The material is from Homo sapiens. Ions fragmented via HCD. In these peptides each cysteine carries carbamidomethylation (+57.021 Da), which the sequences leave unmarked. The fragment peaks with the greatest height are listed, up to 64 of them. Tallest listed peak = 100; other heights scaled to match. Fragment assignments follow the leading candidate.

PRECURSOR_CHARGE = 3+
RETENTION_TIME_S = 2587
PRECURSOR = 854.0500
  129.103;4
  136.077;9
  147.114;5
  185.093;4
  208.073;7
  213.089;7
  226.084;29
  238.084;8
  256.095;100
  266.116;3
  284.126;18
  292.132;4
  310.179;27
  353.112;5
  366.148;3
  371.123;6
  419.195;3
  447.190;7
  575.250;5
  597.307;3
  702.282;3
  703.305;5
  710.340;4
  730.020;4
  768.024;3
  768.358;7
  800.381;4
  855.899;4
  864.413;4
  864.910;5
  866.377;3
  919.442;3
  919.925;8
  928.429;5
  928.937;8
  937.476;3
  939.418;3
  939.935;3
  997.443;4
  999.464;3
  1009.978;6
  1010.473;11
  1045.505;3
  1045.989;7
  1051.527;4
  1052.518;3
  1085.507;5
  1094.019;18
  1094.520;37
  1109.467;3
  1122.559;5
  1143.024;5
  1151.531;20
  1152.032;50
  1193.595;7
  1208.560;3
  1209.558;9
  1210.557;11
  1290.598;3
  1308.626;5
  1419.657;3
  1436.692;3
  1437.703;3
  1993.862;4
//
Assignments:
| m/z | ion |
|---|---|
| 129.103 | y1-H2O |
| 136.077 | immonium Y |
| 147.114 | y1 |
| 284.126 | DPA internal |
| 310.179 | y2 |
| 447.190 | DPAY internal |
| 597.307 | y10++ |
| 710.340 | y5 |
| 768.024 | y19+++ |
| 768.358 | y19+++ 13C |
| 800.381 | y13++ |
| 855.899 | y14-NH3++ |
| 864.413 | y14++ |
| 864.910 | y14++ 13C |
| 919.442 | y15-H2O++ |
| 919.925 | y15-NH3++ |
| 928.429 | y15++ |
| 928.937 | y15++ 13C |
| 937.476 | y7 |
| 1009.978 | y16++ |
| 1010.473 | y16++ 13C |
| 1045.505 | y17++ |
| 1051.527 | y8 |
| 1085.507 | y18-NH3++ |
| 1094.019 | y18++ |
| 1094.520 | y18++ 13C |
| 1122.559 | y9 |
| 1143.024 | y19-NH3++ |
| 1151.531 | y19++ |
| 1152.032 | y19++ 13C |
| 1193.595 | y10 |
| 1290.598 | y11-H2O |
| 1308.626 | y11 |
| 1419.657 | y12-NH3 |
| 1436.692 | y12 |
| 1437.703 | y12 13C |
Leading candidate: [+42.0106]-ESDPAYQQYQDAANNLREDYK, probability 99%
Modified residues: acetylation on the N-terminus; Molecular formula: C109H158N30O42; Protein match: Protein disulfide-isomerase A4 (PDIA4, P13667); Location: 315-335; Measured neutral mass: 2559.128 Da; Order taken from the database: E1-S2, N15-L16, R17-D19